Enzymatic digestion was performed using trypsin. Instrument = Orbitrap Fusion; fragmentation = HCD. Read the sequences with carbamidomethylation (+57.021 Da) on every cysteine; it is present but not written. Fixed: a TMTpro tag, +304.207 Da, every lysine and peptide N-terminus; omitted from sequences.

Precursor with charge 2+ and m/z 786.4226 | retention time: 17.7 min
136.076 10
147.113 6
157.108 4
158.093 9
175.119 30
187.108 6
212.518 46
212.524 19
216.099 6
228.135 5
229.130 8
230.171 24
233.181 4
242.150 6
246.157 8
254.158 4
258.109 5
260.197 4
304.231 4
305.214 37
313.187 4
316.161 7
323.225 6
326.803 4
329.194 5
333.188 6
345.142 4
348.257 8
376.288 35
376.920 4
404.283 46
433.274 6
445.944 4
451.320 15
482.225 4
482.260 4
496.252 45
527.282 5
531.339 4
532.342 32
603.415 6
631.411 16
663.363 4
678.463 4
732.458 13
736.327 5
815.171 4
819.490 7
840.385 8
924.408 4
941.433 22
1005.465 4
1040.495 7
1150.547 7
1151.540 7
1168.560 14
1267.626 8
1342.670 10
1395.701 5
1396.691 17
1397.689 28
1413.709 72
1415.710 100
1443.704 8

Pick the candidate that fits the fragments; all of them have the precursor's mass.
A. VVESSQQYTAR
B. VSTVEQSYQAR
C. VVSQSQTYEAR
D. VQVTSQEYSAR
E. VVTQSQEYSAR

Option D: VQVTSQEYSAR. Matches (b and y ions) = 4 for A, 4 for B, 4 for C, 13 for D and 9 for E.

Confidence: very high, 99%
Ions assigned:
175.119: y_1
246.157: y_2
333.188: y_3
496.252: y_4
840.385: y_7
941.433: y_8
1040.495: y_9
1168.560: y_10
404.283: b_1
532.342: b_2
631.411: b_3
732.458: b_4
819.490: b_5
157.108: y_1-H2O
158.093: y_1-NH3
229.130: y_2-NH3
316.161: y_3-NH3
736.327: y_6-NH3
924.408: y_8-NH3
1150.547: y_10-H2O
1151.540: y_10-NH3
376.288: a_1
603.415: a_3
216.099: internal SQ
228.135: internal QV
258.109: internal QE
345.142: internal SQE
136.076: imm(Y)
305.214: whole tag